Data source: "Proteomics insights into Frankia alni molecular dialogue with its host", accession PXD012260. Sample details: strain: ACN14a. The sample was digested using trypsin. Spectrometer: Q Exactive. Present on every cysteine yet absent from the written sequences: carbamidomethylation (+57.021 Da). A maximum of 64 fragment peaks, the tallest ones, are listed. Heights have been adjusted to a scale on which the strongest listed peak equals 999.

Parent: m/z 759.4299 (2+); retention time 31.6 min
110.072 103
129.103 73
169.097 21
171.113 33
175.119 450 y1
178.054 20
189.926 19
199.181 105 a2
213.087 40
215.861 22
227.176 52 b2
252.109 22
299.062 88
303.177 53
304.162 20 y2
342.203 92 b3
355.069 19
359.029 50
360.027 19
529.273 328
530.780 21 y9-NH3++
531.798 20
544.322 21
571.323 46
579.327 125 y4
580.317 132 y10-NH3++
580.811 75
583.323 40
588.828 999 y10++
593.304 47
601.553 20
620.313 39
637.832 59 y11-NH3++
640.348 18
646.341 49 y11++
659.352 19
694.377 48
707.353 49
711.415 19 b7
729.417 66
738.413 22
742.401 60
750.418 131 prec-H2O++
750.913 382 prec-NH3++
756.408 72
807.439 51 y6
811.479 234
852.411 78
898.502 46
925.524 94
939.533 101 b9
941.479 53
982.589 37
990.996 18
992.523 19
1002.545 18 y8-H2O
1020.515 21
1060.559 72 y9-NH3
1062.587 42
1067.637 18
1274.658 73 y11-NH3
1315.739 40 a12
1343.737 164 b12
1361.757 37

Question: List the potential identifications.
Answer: ILDVGGRVEKFER
Probability correct: 90%